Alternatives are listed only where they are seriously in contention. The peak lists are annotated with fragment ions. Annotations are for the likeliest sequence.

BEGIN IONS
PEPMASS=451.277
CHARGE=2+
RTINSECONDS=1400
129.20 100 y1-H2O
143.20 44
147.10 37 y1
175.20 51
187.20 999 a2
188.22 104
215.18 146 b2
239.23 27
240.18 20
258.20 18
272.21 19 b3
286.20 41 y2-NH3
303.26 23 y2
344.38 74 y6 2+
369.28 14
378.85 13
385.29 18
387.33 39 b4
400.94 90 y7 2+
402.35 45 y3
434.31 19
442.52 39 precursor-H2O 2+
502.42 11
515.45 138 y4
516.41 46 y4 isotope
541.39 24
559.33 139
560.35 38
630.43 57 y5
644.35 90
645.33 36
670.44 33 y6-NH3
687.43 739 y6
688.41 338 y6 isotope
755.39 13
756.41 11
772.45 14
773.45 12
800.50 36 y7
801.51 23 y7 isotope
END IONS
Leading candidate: TLGDLVRK
Match probability: 99%
Runners-up: n/a
Chemical formula: C39H72N12O12; Calculated mass: 900.5393 Da; Explained intensity: 81%; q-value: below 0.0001; From protein: Stalled ribosome sensor GCN1 (GCN1, Q92616); Protein's organism: Homo sapiens; Stretches of unproven order: none

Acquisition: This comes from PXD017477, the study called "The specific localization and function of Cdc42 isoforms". The sample under study is from Homo sapiens. GFP-Trap pull-down from transfected HEK cell lysates, on-bead trypsin/LysC digestion, C18 StageTip desalting; nanoLC C18 50 cm, 100 min gradient, Orbitrap Fusion with HCD and ion-trap MS/MS; Sequest HT/Proteome Discoverer search results (.msf). Protease for the digest: trypsin. Note that the data were acquired on Orbitrap Fusion with HCD fragmentation. Fragments were measured at unit resolution, so match them within 0.5 m/z.